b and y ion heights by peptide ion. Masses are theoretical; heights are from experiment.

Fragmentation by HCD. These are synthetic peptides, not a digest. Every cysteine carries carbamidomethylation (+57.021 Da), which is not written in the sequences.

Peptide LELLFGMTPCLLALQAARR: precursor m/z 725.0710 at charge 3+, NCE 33
(1268.726 1) y(11)
(1030.561 3) y(18)^2
(966.039 18) y(17)^2
(909.497 32) y(16)^2
(898.558 1) y(8)
(852.955 100) y(15)^2
(785.474 1) y(7)
(779.421 71) y(14)^2
(750.911 11) y(13)^2
(714.437 1) y(6)
(685.390 10) y(12)^2
(673.392 1) b(6)
(634.866 14) y(11)^2
(616.370 1) b(5)
(601.353 1) y(5)
(506.325 1) y(9)^2
(469.302 3) b(4)
(356.218 29) b(3)
(243.134 54) b(2)
(175.119 5) y(1)

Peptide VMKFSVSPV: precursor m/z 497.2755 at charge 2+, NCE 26
(894.475 18) y(8)
(779.412 31) b(7)
(763.435 21) y(7)
(692.380 10) b(6)
(593.312 6) b(5)
(302.171 23) y(3)
(231.116 5) b(2)
(215.139 100) y(2)
(118.086 12) y(1)

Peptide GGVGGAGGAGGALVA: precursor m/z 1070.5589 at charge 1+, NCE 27
(981.511 89) b(14)
(956.516 3) y(13)
(882.443 100) b(13)
(857.448 15) y(12)
(800.426 6) y(11)
(769.359 68) b(12)
(743.405 4) y(10)
(698.322 21) b(11)
(672.367 17) y(9)
(641.300 20) b(10)
(615.346 8) y(8)
(584.279 38) b(9)
(558.325 7) y(7)
(513.242 10) b(8)
(487.287 3) y(6)
(456.220 3) b(7)
(399.199 12) b(6)
(328.162 1) b(5)
(302.207 2) y(3)
(271.140 1) b(4)
(214.119 1) b(3)
(189.123 1) y(2)